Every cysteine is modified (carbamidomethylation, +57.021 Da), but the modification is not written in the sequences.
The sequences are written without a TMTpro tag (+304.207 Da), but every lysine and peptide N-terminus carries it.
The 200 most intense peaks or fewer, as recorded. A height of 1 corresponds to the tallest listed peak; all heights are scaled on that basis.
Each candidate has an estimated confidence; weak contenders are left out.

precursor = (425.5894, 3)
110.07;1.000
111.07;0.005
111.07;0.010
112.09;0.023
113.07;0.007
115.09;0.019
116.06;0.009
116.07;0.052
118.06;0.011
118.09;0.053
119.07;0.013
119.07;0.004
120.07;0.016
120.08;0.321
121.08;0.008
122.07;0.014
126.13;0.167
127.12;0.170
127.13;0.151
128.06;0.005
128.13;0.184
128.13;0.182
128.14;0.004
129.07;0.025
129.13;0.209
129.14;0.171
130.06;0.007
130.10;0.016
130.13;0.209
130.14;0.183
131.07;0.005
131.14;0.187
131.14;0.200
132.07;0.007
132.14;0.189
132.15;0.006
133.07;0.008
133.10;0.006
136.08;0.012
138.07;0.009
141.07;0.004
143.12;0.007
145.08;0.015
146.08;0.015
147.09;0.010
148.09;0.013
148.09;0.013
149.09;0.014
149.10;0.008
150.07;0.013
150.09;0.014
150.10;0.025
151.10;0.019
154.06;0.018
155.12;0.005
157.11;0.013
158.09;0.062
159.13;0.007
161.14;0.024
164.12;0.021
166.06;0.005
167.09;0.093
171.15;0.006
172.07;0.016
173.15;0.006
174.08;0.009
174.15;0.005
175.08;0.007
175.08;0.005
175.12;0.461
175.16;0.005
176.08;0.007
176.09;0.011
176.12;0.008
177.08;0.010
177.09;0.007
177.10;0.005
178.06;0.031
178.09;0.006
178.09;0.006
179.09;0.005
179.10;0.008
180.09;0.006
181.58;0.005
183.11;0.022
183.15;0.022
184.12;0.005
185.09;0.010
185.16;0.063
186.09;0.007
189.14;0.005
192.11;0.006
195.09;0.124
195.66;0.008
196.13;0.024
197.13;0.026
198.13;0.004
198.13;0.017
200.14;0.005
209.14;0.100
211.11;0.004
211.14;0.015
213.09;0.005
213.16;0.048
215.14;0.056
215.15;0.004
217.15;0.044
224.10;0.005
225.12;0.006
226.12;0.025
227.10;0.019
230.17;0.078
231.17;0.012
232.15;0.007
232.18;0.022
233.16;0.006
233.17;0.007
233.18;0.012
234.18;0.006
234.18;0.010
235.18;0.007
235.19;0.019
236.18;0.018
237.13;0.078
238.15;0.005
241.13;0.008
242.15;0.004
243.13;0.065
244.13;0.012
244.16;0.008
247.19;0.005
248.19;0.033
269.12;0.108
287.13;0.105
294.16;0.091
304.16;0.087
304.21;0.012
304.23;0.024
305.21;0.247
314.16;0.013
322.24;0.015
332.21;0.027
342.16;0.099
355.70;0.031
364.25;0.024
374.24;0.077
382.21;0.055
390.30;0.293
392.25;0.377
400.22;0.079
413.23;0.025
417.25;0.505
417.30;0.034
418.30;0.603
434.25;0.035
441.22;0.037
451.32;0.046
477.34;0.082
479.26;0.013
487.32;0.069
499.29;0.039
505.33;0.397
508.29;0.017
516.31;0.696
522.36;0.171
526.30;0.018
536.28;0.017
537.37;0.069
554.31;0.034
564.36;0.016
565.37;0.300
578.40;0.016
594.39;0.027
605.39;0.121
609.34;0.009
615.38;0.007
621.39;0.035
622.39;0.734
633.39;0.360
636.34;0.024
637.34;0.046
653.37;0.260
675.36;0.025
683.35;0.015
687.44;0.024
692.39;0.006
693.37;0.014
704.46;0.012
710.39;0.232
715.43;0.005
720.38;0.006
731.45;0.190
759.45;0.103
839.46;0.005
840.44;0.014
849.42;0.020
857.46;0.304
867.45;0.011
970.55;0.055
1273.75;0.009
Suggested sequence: LFGHVLER
Match confidence: confident
Chemical formula: C53[13C]7H96N14[15N]2O14
Theoretical neutral mass: 1273.7467 Da
Precursor error: -0.3 ppm
Share of listed intensity explained: 72%
Bond coverage: 7 of 7
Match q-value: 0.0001
Protein match: Endoplasmic reticulum protein SC65 (P3h4, Q8K2B0)
Protein positions: 111-118
Species: Mus musculus
Order not shown by the fragments: none
Assignments: y_1 at 175.12, y_2 at 304.16, y_3 at 417.25, y_4 at 516.31, y_5 at 653.37, y_6 at 710.39, y_6++ at 355.70, y_7 at 857.46, b_1 at 418.30, b_2 at 565.37, b_3 at 622.39, b_4 at 759.45, y_1-H2O at 157.11, y_1-NH3 at 158.09, y_2-NH3 at 287.13, y_3-NH3 at 400.22, y_4-NH3 at 499.29, y_6-H2O at 692.39, y_6-NH3 at 693.37, y_7-H2O at 839.46, y_7-NH3 at 840.44, a_1 at 390.30, a_2 at 537.37, a_3 at 594.39, a_4 at 731.45, int GH-CO at 167.09, int VL-CO at 185.16, int GH at 195.09, int HV-CO at 209.14, int VL at 213.16, int LE-CO at 215.14, int LE-H2O at 225.12, int HV at 237.13, int LE at 243.13, int GHV at 294.16, int FGH at 342.16, int FGHV at 441.22, int HVLE at 479.26, H immonium at 110.07, R-NH3 immonium at 112.09, F immonium at 120.08, intact tag at 305.21, reporter ion at 126.13, reporter ion at 127.12, reporter ion at 127.13, reporter ion at 128.13, reporter ion at 128.13, reporter ion at 128.14, reporter ion at 129.13, reporter ion at 129.14, reporter ion at 130.13, reporter ion at 130.14, reporter ion at 131.14, reporter ion at 131.14, reporter ion at 132.14, reporter ion at 132.15, H immonium iso1 at 111.07, F immonium iso1 at 121.08

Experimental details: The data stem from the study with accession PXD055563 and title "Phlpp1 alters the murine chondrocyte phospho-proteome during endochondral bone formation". Source species: Mus musculus. Sample conditions: material: chondrocytes; extract: total protein (unenriched); fraction: 04. Proteins were subjected to digestion with trypsin. Instrument: Orbitrap Fusion Lumos.